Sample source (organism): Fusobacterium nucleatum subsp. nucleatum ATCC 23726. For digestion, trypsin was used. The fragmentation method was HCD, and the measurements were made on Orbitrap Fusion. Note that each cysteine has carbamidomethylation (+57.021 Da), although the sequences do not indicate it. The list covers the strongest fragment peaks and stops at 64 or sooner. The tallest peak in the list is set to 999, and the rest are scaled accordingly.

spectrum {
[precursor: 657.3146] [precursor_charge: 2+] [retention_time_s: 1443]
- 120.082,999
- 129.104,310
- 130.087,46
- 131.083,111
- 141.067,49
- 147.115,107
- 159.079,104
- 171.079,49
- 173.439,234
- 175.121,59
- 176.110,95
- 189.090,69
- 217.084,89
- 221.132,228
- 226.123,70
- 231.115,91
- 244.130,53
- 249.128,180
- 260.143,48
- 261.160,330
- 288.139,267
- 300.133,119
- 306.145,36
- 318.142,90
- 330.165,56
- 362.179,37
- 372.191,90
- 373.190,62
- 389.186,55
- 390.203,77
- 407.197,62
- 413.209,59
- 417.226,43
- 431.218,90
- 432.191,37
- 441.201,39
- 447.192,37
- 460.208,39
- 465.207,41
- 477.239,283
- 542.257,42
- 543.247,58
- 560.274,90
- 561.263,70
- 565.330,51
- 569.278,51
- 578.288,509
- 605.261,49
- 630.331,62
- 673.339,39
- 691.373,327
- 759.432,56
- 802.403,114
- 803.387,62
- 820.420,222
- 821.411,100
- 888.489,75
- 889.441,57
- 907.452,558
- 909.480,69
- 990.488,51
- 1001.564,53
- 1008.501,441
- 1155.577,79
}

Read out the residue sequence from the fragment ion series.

Converting the precursor at m/z 657.3146 (2+) to neutral mass gives 1312.615 Da.

y ions read from the C-terminal end; the starting point is water plus a proton (19.018):
y1 147.115: +128.097 = K
y2 261.160: +114.045 = N
y3 390.203: +129.043 = E
y4 477.239: +87.036 = S
y5 578.288: +101.049 = T
y6 691.373: +113.085 = L/I
y7 820.420: +129.047 = E
y8 907.452: +87.032 = S
y9 1008.501: +101.049 = T
y10 1155.577: +147.076 = F
From the last y ion up to MH+: 158.04 = a gap that this step does not resolve

Starting from a proton (1.007), the b series reads from the N-terminus:
b2 159.079: +158.072 = a gap (could be A + S, or G + T, in either order)
b3 306.145: +147.066 = F
b4 407.197: +101.052 = T

Reading, N- to C-terminus: [gap 158.072]FTSELTSENK (unresolved stretches are given as masses). L = Leu or Ile.

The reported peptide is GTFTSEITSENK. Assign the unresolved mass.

158.072: GT, 158.069 by calculation
Peptide mass: 1312.615 Da (calculated).

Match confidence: almost certain, 99%
Peak annotations:
imm. F 120.082
y1-H2O 129.104
y1-NH3 130.087
a2 131.083
b2-H2O 141.067
y1 147.115
b2 159.079
internal TS-H2O 171.079
internal TS 189.090
internal SE 217.084
internal TF-CO 221.132
internal TF-H2O 231.115
y2-NH3 244.130
internal TF 249.128
y2 261.160
b3-H2O 288.139
b3 306.145
y3-H2O 372.191
b4-H2O 389.186
y3 390.203
b4 407.197
internal TSEI 431.218
y4-NH3 460.208
internal FTSE 465.207
y4 477.239
y5-H2O 560.274
y5-NH3 561.263
y10-H2O++ 569.278
y5 578.288
b6-H2O 605.261
y6 691.373
y7-H2O 802.403
y7-NH3 803.387
y7 820.420
y8-H2O 889.441
y8 907.452
y9-H2O 990.488
y9 1008.501
y10 1155.577